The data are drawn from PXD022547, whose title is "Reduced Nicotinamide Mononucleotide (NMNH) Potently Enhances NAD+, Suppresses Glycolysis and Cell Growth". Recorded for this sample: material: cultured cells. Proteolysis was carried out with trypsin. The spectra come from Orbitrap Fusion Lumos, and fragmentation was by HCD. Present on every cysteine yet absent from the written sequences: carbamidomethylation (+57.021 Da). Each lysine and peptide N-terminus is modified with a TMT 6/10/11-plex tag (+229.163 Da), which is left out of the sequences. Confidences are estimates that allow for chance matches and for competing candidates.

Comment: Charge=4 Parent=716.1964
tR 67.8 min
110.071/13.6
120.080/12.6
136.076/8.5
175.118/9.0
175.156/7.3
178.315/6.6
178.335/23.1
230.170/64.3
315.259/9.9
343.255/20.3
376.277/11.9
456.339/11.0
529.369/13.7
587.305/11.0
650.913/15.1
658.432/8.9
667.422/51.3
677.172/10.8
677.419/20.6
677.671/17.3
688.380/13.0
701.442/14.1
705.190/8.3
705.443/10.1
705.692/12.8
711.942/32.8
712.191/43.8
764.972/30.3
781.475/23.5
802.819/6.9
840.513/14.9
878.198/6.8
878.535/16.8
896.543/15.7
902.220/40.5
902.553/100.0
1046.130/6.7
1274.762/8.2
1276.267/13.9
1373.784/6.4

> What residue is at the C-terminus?
Arginine, R.

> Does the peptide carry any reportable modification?
No, none to report.

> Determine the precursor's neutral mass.
Neutral mass = 4 × (m/z − 1.00728) = 2860.756 Da.

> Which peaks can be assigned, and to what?
intact tag at 230.170 | y7²⁺ at 667.422 | precursor-NH3⁴⁺+i at 712.191 | precursor-NH3⁴⁺ at 711.942 | b10²⁺ at 764.972 | y9²⁺ at 781.475 | b1 at 343.255 | b16³⁺ at 896.543 | b8²⁺ at 650.913 | y16³⁺ at 840.513 | y5²⁺ at 529.369 | F immonium at 120.080 | b2 at 456.339 | a1 at 315.259 | y1 at 175.118 | b4 at 658.432 | y15³⁺ at 802.819 | y12²⁺ at 1046.130

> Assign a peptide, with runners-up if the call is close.
LLTTIGKDLDFEKAKPR
ID confidence: 99%

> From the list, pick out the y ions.
y1, y5, y7, y9, y12, y15 and y16.